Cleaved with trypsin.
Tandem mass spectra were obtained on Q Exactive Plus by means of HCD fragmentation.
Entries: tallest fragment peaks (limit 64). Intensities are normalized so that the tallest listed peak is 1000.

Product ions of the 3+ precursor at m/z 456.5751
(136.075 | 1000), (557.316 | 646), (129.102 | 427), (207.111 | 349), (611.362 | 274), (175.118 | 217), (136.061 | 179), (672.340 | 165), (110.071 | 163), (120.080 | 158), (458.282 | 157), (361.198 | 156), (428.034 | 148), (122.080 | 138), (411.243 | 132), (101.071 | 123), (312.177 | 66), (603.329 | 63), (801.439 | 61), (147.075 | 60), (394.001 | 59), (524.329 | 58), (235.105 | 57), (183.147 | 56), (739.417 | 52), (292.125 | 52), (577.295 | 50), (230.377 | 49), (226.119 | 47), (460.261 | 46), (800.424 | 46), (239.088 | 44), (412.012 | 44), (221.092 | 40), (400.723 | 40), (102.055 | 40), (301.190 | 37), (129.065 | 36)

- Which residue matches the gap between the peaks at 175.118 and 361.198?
  The separation is 186.080, consistent with tryptophan (W) at residue mass 186.079.

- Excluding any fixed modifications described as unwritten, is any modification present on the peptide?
  Modifications to report: none.

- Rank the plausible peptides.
  - YAYGLKDPVWR: 0.99

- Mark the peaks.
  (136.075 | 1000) imm(Y), (557.316 | 646) y4, (129.102 | 427) none, (207.111 | 349) a2, (611.362 | 274) none, (175.118 | 217) y1, (136.061 | 179) none, (672.340 | 165) y5, (110.071 | 163) none, (120.080 | 158) none, (458.282 | 157) none, (361.198 | 156) y2, (428.034 | 148) none, (122.080 | 138) none, (411.243 | 132) none, (101.071 | 123) none, (312.177 | 66) none, (603.329 | 63) none, (801.439 | 61) none, (147.075 | 60) none, (394.001 | 59) none, (524.329 | 58) none, (235.105 | 57) b2, (183.147 | 56) none, (739.417 | 52) none, (292.125 | 52) internal AYG, (577.295 | 50) none, (230.377 | 49) none, (226.119 | 47) none, (460.261 | 46) y3, (800.424 | 46) y6, (239.088 | 44) none, (412.012 | 44) none, (221.092 | 40) internal YG, (400.723 | 40) y6(2+), (102.055 | 40) none, (301.190 | 37) none, (129.065 | 36) none